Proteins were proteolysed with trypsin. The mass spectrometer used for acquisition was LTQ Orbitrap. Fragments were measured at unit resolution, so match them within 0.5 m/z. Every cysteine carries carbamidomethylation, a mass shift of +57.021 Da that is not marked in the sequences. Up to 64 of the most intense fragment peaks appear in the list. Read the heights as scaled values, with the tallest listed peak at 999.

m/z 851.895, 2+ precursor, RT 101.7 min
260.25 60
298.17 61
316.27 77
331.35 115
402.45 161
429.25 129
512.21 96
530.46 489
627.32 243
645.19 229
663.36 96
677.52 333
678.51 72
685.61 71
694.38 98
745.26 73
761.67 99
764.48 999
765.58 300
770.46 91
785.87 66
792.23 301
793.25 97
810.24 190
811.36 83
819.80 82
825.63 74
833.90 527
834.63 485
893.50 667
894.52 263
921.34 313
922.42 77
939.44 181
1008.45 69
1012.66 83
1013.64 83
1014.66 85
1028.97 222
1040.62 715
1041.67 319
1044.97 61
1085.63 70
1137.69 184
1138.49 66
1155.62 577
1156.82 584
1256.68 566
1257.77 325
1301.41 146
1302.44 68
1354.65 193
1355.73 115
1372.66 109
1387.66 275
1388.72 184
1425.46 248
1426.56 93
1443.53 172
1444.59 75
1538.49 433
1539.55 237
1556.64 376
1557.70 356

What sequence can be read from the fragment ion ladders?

Precursor at m/z 851.895 and 2+, hence neutral mass 1701.775 Da.

Reading the y ions from the C-terminus, with water plus a proton (19.018) as the start:
y2 260.25: +241.23 = a mass that would fit K/Q + L/I
y3 331.35: +71.10 = A
y4 402.45: +71.10 = A
y5 530.46: +128.01 = K/Q
y6 677.52: +147.06 = F
y7 764.48: +86.96 = S
y8 893.50: +129.02 = E
y9 1040.62: +147.12 = F
y10 1155.62: +115.00 = D
y11 1256.68: +101.06 = T
y12 1387.66: +130.98 = M
What is left from the last y ion to MH+: 315.12 = a mass that would fit E + W

b ladder, starting at 1.007 for a proton, read from the N-terminus:
b2 316.27: +315.26 = a mass that would fit E + W
b ion 663.36: +347.09 = an unread stretch
b ion 810.24: +146.88 = F
b ion 939.44: +129.20 = E
b ion 1372.66: +433.22 = an unread stretch
b ion 1443.53: +70.87 = A
b ion 1556.64: +113.11 = L/I
Last b ion to whole peptide (MH+, less water): 128.13 = K/Q

So far the sequence reads {315.26}MTDFESF(K/Q)AAL(K/Q), with masses in place of the unread parts. Leu and Ile weigh the same, so both are written L.

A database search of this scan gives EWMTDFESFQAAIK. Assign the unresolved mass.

EW weighs 315.122, for the gap of 315.26.
Whole peptide: calculated 1701.771 Da, measured 1701.775.

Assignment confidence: 99%
Annotation: 260.25 y2, 331.35 y3, 402.45 y4, 530.46 y5, 677.52 y6, 764.48 y7, 893.50 y8, 1040.62 y9, 1155.62 y10, 1256.68 y11, 1387.66 y12, 694.38 y12(2+), 316.27 b2, 663.36 b5, 810.24 b6, 939.44 b7, 1372.66 b11, 1443.53 b12, 1556.64 b13, 1137.69 y10-18, 685.61 y12-18(2+), 298.17 b2-18, 429.25 b3-18, 645.19 b5-18, 921.34 b7-18, 1008.45 b8-18, 1354.65 b11-18, 678.51 y6 isotope, 765.58 y7 isotope, 811.36 b6 isotope, 894.52 y8 isotope, 1041.67 y9 isotope, 1257.77 y11 isotope, 1355.73 b11-18 isotope, 1388.72 y12 isotope, 1444.59 b12 isotope, 1557.70 b13 isotope